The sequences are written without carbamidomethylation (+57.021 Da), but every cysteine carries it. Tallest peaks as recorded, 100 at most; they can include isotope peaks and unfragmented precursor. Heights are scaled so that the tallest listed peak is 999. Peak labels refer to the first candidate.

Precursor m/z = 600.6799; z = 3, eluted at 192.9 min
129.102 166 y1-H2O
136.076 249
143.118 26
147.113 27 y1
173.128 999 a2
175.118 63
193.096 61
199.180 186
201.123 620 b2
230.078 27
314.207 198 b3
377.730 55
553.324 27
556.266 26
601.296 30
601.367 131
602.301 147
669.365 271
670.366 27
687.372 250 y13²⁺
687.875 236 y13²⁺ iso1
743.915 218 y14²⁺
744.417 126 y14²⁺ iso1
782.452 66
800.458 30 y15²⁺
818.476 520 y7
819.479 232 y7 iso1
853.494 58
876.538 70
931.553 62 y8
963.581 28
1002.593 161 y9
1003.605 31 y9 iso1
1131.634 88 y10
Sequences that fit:
1. SLIIGNAEALPAKLFDK: 0.99
Theoretical neutral mass: 1799.0193 Da; Precursor error: -0.8 ppm; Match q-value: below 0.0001; Protein match: Nuclease SbcCD subunit D (sbcD, Q88LB0); Organism: Pseudomonas putida; Order taken from the database: S1-L2, G5-A7, P11-D16

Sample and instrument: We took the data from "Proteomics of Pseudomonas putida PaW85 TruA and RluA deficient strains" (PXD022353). The sample comes from Pseudomonas putida KT2440. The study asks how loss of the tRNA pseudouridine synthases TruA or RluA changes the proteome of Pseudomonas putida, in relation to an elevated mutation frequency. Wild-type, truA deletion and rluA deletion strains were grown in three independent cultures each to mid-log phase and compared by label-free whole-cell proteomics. Sample details: strain: PaW85 (KT2440 isogenic); material: whole cells; genotype: wild type; medium: M9 glucose + casamino acids; time: mid-log phase. The digesting enzyme was trypsin. Data acquired on LTQ Orbitrap XL.